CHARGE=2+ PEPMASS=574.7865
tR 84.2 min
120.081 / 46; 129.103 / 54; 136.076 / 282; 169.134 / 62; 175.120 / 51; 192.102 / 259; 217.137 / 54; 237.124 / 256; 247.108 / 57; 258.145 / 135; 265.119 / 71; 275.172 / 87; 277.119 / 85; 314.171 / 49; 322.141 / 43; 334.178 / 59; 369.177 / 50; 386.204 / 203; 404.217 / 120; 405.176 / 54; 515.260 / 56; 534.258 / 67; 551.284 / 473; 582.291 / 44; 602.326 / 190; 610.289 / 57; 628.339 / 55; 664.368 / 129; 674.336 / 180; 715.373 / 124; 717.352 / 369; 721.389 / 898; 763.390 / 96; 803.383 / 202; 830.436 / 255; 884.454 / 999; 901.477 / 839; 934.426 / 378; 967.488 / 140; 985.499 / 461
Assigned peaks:
884.454	y7
721.389	y6
551.284	y4
985.499	y8
136.076	imm. Y
237.124	a2
386.204	y3-H2O
967.488	y8-H2O
258.145	y2-NH3
664.368	y5
404.217	y3
275.172	y2
277.119	internal-FE
265.119	b2
534.258	y4-NH3
334.178	internal-YGI
247.108	b2-H2O
405.176	internal-FEQ
129.103	y1-H2O
120.081	imm. F
322.141	internal-TYG
Top hit: YTYGIFEQK - firm
Formula: C55H77N11O16
Precursor mass error: +3.0 ppm
Matched intensity: 58%
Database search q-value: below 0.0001
Protein's organism: Toxoplasma gondii
Observed mass: 1147.558 Da
Another precursor seems to contribute: LMAIDQDALR [z=2] - y1 175.120, y5 602.326, y6 717.352, y7 830.436, y8 901.477

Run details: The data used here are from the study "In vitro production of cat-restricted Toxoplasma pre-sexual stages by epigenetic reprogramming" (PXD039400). Species in the dataset: Homo sapiens and Toxoplasma gondii RH. Digestion: trypsin. Acquired on Q Exactive HF.